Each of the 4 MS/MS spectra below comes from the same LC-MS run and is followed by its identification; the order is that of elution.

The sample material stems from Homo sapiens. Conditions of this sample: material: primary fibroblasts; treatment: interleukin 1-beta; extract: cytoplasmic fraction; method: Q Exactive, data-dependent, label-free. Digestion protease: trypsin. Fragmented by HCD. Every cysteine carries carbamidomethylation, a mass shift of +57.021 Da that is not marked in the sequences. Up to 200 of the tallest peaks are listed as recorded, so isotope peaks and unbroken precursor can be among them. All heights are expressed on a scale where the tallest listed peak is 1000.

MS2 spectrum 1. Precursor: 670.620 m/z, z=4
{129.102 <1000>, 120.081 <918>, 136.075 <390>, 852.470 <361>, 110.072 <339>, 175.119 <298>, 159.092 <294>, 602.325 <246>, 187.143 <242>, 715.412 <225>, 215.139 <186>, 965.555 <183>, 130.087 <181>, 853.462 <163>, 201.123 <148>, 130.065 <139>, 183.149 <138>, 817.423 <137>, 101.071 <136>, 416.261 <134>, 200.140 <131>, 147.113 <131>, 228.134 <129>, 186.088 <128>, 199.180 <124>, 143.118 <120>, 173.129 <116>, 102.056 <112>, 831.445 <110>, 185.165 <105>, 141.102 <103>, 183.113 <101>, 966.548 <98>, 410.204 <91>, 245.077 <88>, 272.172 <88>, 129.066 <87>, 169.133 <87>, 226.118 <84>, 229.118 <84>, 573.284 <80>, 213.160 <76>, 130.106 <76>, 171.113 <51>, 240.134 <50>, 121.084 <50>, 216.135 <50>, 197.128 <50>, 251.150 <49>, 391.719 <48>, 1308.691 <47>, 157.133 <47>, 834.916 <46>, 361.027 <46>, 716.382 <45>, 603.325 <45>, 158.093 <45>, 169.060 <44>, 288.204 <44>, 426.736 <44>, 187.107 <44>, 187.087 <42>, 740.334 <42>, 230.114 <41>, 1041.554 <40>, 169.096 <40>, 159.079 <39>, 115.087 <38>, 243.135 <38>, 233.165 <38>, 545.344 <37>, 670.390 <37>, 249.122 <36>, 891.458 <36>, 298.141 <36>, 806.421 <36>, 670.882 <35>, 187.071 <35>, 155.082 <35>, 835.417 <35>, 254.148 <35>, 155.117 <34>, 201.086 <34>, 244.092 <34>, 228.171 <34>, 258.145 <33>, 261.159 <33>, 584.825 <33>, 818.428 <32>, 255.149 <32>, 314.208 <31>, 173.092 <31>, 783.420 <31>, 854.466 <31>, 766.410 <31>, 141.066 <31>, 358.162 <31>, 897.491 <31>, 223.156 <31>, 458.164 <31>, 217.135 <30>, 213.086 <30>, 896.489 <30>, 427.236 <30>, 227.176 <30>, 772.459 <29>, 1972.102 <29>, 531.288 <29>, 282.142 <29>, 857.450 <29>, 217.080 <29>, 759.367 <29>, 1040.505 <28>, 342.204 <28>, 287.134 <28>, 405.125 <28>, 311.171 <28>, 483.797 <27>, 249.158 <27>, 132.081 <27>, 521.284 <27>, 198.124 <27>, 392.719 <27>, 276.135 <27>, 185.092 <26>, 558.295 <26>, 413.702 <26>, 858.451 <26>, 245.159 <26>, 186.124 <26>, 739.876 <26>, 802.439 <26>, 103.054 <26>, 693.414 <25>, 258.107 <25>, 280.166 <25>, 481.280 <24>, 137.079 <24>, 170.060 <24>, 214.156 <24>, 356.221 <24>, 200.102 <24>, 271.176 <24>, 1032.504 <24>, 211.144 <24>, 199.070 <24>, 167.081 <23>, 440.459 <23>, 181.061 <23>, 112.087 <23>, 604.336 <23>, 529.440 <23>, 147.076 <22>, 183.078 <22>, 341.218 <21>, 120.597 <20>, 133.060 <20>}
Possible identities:
1) KVDLSKNLLSSWDEVIHIADQLR (prob. 0.99)
Explained peaks: y1 at 175.119, y2 at 288.204, y3 at 416.261, y4 at 531.288, y5 at 602.325, y6 at 715.412, y7 at 852.470, y7++ at 426.736, y8 at 965.555, y11 at 1308.691, y14++ at 834.916, y15++ at 891.458, b2 at 228.171, y1-NH3 at 158.093, y2-NH3 at 271.176, b2-NH3 at 211.144, b11-NH3++ at 584.825, internal LLS at 314.208, internal NLL at 341.218, internal EVI at 342.204, immonium Q at 101.071, immonium E at 102.056, immonium H at 110.072, immonium R-NH3 at 112.087, immonium W at 159.092, y7++ M+1 at 427.236, y5 M+1 at 603.325, y14++ M+1 at 835.417

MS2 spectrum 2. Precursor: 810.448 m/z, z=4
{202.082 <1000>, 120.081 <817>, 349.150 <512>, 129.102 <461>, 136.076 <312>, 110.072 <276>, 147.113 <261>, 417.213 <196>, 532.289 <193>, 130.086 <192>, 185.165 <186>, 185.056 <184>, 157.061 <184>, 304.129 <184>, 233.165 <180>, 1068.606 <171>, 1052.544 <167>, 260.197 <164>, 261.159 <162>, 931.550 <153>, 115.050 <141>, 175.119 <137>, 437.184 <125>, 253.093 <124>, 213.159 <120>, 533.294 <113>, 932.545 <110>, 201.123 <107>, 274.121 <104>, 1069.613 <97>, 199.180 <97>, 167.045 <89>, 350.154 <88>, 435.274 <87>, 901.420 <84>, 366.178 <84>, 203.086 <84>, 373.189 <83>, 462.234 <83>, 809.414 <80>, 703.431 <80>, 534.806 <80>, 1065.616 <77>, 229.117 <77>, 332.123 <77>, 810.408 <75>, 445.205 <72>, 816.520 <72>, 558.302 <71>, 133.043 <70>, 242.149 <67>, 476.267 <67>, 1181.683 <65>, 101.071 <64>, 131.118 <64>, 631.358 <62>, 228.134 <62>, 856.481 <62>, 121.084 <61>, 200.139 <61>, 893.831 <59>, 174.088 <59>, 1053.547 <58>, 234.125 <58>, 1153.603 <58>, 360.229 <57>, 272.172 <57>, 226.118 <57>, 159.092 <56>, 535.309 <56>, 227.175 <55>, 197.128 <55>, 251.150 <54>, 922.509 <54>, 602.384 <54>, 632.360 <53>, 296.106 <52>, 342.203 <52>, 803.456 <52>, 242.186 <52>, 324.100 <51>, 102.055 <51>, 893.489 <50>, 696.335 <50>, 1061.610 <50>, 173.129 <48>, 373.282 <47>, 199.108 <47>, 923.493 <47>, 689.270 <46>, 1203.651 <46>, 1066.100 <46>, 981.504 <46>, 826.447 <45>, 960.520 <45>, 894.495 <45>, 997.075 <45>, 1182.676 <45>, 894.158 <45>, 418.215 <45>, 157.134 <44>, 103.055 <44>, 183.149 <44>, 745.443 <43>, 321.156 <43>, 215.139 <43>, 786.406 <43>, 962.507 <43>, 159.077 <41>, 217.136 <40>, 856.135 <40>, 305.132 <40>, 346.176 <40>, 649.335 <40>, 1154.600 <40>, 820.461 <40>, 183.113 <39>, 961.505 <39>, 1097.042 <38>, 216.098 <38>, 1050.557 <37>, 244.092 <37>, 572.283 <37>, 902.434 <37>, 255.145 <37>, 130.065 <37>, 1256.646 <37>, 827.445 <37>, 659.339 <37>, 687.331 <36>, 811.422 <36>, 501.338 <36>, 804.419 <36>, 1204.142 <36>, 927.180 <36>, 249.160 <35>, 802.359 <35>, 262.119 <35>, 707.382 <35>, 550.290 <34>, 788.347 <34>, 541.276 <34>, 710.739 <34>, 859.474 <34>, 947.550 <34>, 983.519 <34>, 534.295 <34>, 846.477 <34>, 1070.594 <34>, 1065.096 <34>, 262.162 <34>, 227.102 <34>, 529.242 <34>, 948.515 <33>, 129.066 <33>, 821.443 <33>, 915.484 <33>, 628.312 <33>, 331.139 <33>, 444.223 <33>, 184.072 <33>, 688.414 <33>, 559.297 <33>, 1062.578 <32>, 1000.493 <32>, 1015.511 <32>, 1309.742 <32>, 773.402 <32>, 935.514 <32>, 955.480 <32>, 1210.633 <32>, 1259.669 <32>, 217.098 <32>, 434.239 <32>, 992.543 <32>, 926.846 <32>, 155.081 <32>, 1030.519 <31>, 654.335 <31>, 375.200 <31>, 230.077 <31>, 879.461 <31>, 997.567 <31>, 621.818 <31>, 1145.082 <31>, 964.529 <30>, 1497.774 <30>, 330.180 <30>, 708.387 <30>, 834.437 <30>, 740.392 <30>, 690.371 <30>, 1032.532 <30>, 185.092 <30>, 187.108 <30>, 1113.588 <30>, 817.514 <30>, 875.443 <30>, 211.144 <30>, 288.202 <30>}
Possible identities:
1) SNFLVLCYLHDVKNILQLHDLTTGALLK (prob. 0.90)
Explained peaks: y1 at 147.113, y2 at 260.197, y3 at 373.282, y5 at 501.338, y6 at 602.384, y7 at 703.431, y8 at 816.520, y9 at 931.550, y10 at 1068.606, y10++ at 534.806, y11 at 1181.683, y12 at 1309.742, y19++ at 1065.096, y23+++ at 893.489, b2 at 202.082, b3 at 349.150, b4 at 462.234, y1-H2O at 129.102, y1-NH3 at 130.086, y2-H2O at 242.186, b2-H2O at 184.072, b2-NH3 at 185.056, b3-H2O at 331.139, b3-NH3 at 332.123, b4-H2O at 444.223, b4-NH3 at 445.205, b13-H2O++ at 786.406, b21-H2O++ at 1259.669, a2 at 174.088, a3 at 321.156, a4 at 434.239, internal GA at 129.066, internal TG at 159.077, internal LV-CO at 185.165, internal LT-H2O at 197.128, internal IL-CO at 199.180, internal NI-CO at 200.139, internal DL-CO at 201.123, internal LV at 213.159, internal LT at 215.139, internal IL at 227.175, internal NI at 228.134, internal DL at 229.117, internal FL-CO at 233.165, internal NF-CO at 234.125, internal LQ at 242.149, internal LH at 251.150, internal HD at 253.093, internal FL at 261.159, internal NF at 262.119, internal LC at 274.121, internal CY-CO at 296.106, internal CY at 324.100, internal FLV at 360.229, internal LHD at 366.178, internal VLC at 373.189, internal NFL at 375.200, internal LCY at 437.184, internal YLHD at 529.242, immonium Q at 101.071, immonium H at 110.072, immonium F at 120.081, immonium C(cam) at 133.043, immonium Y at 136.076, immonium F M+1 at 121.084, b2 M+1 at 203.086, internal FL M+1 at 262.162, b3 M+1 at 350.154, y10++ M+1 at 535.309, y23+++ M+1 at 893.831, y23+++ M+2 at 894.158, y23+++ M+3 at 894.495, y9 M+1 at 932.545, y10 M+1 at 1069.613

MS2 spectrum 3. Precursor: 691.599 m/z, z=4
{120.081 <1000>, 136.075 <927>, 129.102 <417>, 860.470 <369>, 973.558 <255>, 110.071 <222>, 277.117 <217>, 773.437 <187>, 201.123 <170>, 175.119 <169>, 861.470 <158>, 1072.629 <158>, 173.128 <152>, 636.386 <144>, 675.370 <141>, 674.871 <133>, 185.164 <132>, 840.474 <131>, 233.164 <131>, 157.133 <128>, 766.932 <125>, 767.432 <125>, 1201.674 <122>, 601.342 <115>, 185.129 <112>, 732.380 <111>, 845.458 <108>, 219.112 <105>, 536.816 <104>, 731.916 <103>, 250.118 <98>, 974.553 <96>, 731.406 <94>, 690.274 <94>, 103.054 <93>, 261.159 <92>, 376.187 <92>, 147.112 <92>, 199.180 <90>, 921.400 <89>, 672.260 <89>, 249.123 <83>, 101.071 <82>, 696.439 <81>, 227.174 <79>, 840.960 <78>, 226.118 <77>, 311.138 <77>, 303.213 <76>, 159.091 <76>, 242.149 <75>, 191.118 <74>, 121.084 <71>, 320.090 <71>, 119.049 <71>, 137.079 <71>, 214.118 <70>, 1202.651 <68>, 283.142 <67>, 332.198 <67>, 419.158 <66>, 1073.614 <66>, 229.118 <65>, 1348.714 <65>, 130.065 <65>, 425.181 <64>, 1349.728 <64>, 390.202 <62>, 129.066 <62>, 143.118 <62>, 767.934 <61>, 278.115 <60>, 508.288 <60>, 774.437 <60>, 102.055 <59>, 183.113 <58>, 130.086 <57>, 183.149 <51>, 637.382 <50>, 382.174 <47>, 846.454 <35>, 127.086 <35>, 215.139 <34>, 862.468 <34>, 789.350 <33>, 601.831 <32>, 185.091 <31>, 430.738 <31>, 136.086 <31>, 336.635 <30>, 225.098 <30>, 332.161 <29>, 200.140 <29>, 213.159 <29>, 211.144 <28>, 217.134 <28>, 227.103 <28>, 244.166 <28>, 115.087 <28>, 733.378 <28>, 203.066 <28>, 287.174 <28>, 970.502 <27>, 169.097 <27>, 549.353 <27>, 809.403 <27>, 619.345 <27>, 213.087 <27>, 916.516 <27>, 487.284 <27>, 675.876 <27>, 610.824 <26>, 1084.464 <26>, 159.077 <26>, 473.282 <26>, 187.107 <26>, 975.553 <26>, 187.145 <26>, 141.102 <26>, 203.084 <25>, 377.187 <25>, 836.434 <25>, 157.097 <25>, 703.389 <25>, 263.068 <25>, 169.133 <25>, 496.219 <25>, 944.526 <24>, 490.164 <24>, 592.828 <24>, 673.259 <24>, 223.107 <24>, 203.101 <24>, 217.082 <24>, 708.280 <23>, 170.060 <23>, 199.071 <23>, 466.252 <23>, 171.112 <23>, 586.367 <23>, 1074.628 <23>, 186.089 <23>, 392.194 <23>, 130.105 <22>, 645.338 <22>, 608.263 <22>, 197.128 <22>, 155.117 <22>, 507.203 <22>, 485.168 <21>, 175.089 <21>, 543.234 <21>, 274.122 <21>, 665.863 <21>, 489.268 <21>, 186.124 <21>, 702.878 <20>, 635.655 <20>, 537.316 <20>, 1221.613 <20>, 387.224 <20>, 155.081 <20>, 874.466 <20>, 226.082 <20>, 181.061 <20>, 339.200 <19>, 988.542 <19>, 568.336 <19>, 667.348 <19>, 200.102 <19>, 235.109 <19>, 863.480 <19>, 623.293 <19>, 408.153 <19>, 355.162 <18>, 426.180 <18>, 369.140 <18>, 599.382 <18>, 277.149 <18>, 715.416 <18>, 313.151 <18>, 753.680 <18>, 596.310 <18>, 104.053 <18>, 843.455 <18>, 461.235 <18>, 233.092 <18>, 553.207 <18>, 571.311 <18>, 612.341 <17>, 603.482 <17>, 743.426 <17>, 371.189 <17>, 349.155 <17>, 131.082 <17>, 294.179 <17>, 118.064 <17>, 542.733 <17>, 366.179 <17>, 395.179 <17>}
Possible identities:
1) VGM(+15.99)DSTTVNYFALFEVISHSFVRK (prob. 0.99)
Explained peaks: y1 at 147.112, y2 at 303.213, y4 at 549.353, y5 at 636.386, y6 at 773.437, y6++ at 387.224, y7 at 860.470, y7++ at 430.738, y8 at 973.558, y8++ at 487.284, y9 at 1072.629, y9++ at 536.816, y10 at 1201.674, y10++ at 601.342, y11 at 1348.714, y11++ at 674.871, y12++ at 731.406, y13++ at 766.932, y14++ at 840.474, b2 at 157.097, b4 at 419.158, b7 at 708.280, b9 at 921.400, b10 at 1084.464, y1-NH3 at 130.086, y5-NH3 at 619.345, y7-NH3 at 843.455, y10-NH3++ at 592.828, y11-H2O++ at 665.863, y16-NH3++ at 970.502, y21-H2O++ at 1221.613, b4-CH4SO at 355.162, b8-H2O at 789.350, a2 at 129.102, internal AL-CO at 157.133, internal TV-CO at 173.128, internal TV-H2O at 183.113, internal TT-H2O at 185.091, internal AL at 185.129, internal VI-CO at 185.164, internal VN-CO at 186.124, internal FA-CO at 191.118, internal TV at 201.123, internal DS at 203.066, internal TT at 203.101, internal VI at 213.159, internal VN at 214.118, internal FA at 219.112, internal SH at 225.098, internal EV at 229.118, internal LF-CO at 233.164, internal SF at 235.109, internal FE-CO at 249.123, internal NY-CO at 250.118, internal LF at 261.159, internal M(+15.99)D at 263.068, internal FE at 277.117, internal NY at 278.115, internal YF-CO at 283.142, internal YF at 311.138, internal GM(+15.99)D at 320.090, internal FAL at 332.198, internal FEV at 376.187, internal YFA at 382.174, internal LFE at 390.202, internal NYF at 425.181, internal LFEV at 489.268, internal NYFA at 496.219, immonium E at 102.055, immonium M at 104.053, immonium H at 110.071, immonium F at 120.081, immonium Y at 136.075, immonium F M+1 at 121.084, a2 M+1 at 130.105, immonium Y M+1 at 137.079, internal FEV M+1 at 377.187, y9++ M+1 at 537.316, y11++ M+1 at 675.370, y11++ M+2 at 675.876, y13++ M+1 at 767.432, y13++ M+2 at 767.934, y6 M+1 at 774.437, y7 M+1 at 861.470, y7 M+2 at 862.468, y11 M+1 at 1349.728

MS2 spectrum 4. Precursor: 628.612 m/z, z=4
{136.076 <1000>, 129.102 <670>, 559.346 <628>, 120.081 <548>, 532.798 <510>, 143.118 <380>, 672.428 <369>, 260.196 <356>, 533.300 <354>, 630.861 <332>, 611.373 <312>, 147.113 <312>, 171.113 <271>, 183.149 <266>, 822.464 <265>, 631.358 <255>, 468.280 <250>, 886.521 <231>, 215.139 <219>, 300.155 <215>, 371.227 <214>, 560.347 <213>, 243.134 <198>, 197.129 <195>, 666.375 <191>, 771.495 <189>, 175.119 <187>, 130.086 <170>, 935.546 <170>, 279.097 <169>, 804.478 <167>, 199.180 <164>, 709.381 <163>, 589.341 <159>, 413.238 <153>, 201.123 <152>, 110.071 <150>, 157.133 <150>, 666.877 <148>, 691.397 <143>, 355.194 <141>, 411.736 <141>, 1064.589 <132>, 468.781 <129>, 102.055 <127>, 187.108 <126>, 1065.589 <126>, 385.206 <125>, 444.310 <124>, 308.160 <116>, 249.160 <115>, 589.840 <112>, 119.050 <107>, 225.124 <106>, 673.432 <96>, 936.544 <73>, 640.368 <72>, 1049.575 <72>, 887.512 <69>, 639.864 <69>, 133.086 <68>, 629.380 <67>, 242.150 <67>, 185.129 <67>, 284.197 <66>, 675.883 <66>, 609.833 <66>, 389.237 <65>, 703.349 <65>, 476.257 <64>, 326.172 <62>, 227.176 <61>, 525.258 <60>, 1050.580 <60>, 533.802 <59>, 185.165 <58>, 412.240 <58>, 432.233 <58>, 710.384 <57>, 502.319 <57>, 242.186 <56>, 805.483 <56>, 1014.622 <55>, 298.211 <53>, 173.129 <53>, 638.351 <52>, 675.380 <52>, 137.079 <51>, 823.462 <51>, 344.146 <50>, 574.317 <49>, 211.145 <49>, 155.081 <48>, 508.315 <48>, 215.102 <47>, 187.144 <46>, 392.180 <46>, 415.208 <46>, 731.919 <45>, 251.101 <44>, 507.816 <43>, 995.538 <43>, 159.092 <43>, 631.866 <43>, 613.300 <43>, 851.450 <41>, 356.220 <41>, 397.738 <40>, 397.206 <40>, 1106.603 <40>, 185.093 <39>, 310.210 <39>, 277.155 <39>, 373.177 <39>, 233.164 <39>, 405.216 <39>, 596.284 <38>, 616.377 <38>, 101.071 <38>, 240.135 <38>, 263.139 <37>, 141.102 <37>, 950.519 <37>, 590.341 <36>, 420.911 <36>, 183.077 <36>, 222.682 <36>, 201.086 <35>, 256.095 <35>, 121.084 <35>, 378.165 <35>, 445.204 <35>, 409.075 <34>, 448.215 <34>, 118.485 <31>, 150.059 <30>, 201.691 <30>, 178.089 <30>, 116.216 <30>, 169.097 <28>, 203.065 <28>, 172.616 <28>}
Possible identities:
1) KVCHLALIELTALYDVLGIELK (prob. 0.99)
Explained peaks: y1 at 147.113, y2 at 260.196, y3 at 389.237, y4 at 502.319, y5 at 559.346, y6 at 672.428, y7 at 771.495, y8 at 886.521, b4 at 525.258, b6 at 709.381, b6++ at 355.194, b7 at 822.464, b7++ at 411.736, b8 at 935.546, b8++ at 468.280, b9 at 1064.589, b9++ at 532.798, b10++ at 589.341, b11++ at 639.864, b12++ at 675.380, b13++ at 731.919, y1-H2O at 129.102, y1-NH3 at 130.086, y2-H2O at 242.186, y3-H2O at 371.227, b2-NH3 at 211.145, b11-H2O++ at 630.861, b12-H2O++ at 666.375, internal LG-CO at 143.118, internal LA-CO at 157.133, internal LG at 171.113, internal LA at 185.129, internal DV-CO at 187.108, internal LT-CO at 187.144, internal LT-H2O at 197.129, internal LI-CO at 199.180, internal DV at 215.102, internal LT at 215.139, internal IE-H2O at 225.124, internal LI at 227.176, internal IE at 243.134, internal LY-CO at 249.160, internal YD-CO at 251.101, internal LY at 277.155, internal YD at 279.097, internal LGI at 284.197, internal LAL at 298.211, internal GIE at 300.155, internal YDV at 378.165, internal DVLG at 385.206, internal LYD at 392.180, internal LGIE at 413.238, immonium E at 102.055, immonium H at 110.071, immonium Y at 136.076, immonium Y M+1 at 137.079, b7++ M+1 at 412.240, b8++ M+1 at 468.781, b9++ M+1 at 533.300, b9++ M+2 at 533.802, y5 M+1 at 560.347, b10++ M+1 at 589.840, b10++ M+2 at 590.341, b11-H2O++ M+1 at 631.358, b11++ M+1 at 640.368, b12-H2O++ M+1 at 666.877, y6 M+1 at 673.432, b12++ M+1 at 675.883, b6 M+1 at 710.384, b7 M+1 at 823.462, b8 M+1 at 936.544, b9 M+1 at 1065.589